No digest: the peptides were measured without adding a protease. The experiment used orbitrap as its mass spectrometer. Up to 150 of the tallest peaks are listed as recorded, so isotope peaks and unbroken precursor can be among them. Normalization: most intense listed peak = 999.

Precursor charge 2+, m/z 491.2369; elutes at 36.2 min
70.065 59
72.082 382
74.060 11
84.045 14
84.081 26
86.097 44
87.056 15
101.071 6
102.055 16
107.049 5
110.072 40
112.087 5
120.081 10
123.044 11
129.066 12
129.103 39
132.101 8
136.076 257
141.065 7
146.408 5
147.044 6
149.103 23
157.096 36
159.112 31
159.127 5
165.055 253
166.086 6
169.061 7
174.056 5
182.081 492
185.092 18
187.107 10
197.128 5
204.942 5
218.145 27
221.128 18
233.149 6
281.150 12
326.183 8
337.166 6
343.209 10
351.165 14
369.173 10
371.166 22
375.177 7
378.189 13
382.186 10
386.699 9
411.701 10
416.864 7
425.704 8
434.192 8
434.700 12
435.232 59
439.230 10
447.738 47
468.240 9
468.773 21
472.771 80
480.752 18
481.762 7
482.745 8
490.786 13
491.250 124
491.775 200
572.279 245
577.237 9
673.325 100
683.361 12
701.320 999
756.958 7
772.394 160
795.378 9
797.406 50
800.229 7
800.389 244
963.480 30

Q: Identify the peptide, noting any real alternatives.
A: SVRGGDEVY
Certainty: 0.99
Next best: -

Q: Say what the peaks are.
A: y1 +Y 182.081, y2 +V 281.150, b2 +SV 187.107, b3 +R 343.209, b6 +GGD 572.279, b7 +E 701.320, b7++ 351.165, b8 +V 800.389, b3-NH3 326.183, a2 159.112, a7 673.325, a8 772.394, Imm-V 72.082, Imm-E-H2O 84.045, Imm-E 102.055, Imm-R-NH3 112.087, Imm-Y 136.076

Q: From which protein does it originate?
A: Nuclear factor NF-kappa-B p100 subunit (NFKB2, Q00653), residues 239 to 247.

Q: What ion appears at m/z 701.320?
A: The ion observed at m/z 701.320 is b7. It represents the first 7 residues (SVRGGDE), charge 1+.

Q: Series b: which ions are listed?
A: b2, b3, b6, b7 and b8.